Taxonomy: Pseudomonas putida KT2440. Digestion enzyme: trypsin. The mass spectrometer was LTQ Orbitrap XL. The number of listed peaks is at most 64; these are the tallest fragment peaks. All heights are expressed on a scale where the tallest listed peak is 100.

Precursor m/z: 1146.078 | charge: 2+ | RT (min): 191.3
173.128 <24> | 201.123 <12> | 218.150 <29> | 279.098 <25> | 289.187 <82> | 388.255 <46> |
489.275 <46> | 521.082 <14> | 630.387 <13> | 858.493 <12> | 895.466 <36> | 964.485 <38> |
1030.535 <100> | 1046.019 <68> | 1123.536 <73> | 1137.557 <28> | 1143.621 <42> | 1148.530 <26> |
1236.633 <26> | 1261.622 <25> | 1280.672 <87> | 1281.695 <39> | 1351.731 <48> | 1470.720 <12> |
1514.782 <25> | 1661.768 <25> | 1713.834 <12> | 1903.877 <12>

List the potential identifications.
TVYGLNEYAHLGDLDLEVAAK [99%]

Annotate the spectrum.
173.128 is a2 | 201.123 is b2 | 218.150 is y2 | 289.187 is y3 | 388.255 is y4 | 630.387 is y6 | 858.493 is y8 | 964.485 is y18^2 | 1030.535 is y10 | 1046.019 is y19^2 | 1137.557 is p-NH3^2 | 1143.621 is y11 | 1148.530 is b10 | 1261.622 is b11 | 1280.672 is y12 | 1351.731 is y13 | 1514.782 is y14 | 1661.768 is b15 | 1903.877 is b17

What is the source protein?
Retropepsin-like aspartic endopeptidase domain-containing protein (PP_2332, Q88KF8), residues 25 to 45.

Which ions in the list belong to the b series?
b2, b10, b11, b15 and b17.